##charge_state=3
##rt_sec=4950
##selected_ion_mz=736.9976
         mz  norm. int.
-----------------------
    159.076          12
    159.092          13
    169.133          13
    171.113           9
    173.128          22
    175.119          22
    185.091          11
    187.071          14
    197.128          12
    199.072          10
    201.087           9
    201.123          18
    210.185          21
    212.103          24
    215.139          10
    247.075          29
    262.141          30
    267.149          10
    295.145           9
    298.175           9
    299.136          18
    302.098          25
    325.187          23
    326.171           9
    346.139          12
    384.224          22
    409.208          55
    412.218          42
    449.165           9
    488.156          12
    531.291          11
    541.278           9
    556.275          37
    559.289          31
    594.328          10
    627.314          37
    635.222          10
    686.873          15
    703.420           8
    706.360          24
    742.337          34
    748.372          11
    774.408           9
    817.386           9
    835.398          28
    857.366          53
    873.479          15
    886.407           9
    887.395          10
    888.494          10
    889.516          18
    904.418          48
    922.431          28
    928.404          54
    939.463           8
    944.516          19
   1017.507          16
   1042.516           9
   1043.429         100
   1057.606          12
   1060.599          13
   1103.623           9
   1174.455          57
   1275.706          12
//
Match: SPNIFFESIMDADDAFFDK
Est. probability: 99%
Mods: none | Elemental formula: C101H141N21O33S | Error: -0.5 ppm | Bond coverage: 15 of 18 | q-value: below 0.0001 | Precursor neutral mass: 2207.971 Da | Residues the ladder does not order: S1-P2, I9-M10, D18-K19
Labelled peaks:
- 262.141: y2
- 409.208: y3
- 556.275: y4
- 627.314: y5
- 742.337: y6
- 857.366: y7
- 928.404: y8
- 1043.429: y9
- 185.091: b2
- 299.136: b3
- 412.218: b4
- 559.289: b5
- 706.360: b6
- 835.398: b7
- 922.431: b8
- 541.278: b5-18
- 817.386: b7-18
- 904.418: b8-18
- 1017.507: b9-18
- 384.224: a4
- 531.291: a5
- 159.076: int DA-28
- 173.128: int SI-28
- 187.071: int DA
- 201.123: int SI
- 212.103: int PN
- 247.075: int MD
- 267.149: int FF-28
- 295.145: int FF
- 302.098: int DAD
- 325.187: int PNI
- 449.165: int DDAF

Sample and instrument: organism=Maribacter sp. MAR_2009_72. Recorded for this sample: strain: MAR_2009_72 (DSM 29384); material: cells; medium: HaHa_100V with 0.3 g/L casamino acids; treatment: galactose; dose: 2 g/L; time: harvest at OD600 0.25. Proteins were cut into peptides with trypsin. MS2 spectra: HCD, acquired on Q Exactive HF.